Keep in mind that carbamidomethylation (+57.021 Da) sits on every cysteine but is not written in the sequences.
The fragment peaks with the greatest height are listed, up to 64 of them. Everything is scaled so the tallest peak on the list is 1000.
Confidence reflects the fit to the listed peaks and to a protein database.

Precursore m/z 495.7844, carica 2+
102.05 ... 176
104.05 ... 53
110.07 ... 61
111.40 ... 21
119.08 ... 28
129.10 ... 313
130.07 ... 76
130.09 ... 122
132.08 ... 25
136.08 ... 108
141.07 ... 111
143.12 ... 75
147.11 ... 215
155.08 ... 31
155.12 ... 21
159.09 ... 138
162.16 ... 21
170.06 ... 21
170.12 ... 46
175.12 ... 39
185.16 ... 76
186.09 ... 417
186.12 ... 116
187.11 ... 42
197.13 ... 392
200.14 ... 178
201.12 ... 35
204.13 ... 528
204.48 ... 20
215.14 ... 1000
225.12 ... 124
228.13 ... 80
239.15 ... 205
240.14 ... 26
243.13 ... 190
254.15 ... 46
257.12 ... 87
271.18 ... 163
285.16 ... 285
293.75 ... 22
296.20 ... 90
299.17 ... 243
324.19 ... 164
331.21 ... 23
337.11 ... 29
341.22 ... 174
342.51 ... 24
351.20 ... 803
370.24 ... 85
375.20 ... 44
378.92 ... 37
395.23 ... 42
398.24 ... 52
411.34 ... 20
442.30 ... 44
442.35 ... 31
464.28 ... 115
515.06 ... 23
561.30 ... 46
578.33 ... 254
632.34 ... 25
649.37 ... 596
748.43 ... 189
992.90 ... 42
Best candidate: ELVANIFGK - 0.99
Bonds covered: 7 of 8
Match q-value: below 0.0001
Source protein: dTDP-glucose 4,6-dehydratase (HMPREF9195_00264, A0AA87NRH7)
Observed mass: 989.554 Da
Ions assigned:
- y1, 147.11
- y2, 204.13
- y3, 351.20
- y4, 464.28
- y5, 578.33
- y6, 649.37
- y7, 748.43
- b2, 243.13
- y1-H2O, 129.10
- y1-NH3, 130.09
- y2-H2O, 186.12
- y2-NH3, 187.11
- y5-NH3, 561.30
- y6-NH3, 632.34
- b2-H2O, 225.12
- b3-H2O, 324.19
- b4-H2O, 395.23
- a1, 102.05
- a2, 215.14
- int(AN), 186.09
- int(NI-CO), 200.14
- int(NI), 228.13
- int(VAN), 285.16
- int(ANI), 299.17
- int(NIF), 375.20
- int(LVAN), 398.24

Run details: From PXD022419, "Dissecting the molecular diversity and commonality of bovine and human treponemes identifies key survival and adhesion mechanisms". Sample details: material: cell pellet. Peptides were generated by digestion with trypsin. The instrument in this experiment was Q Exactive.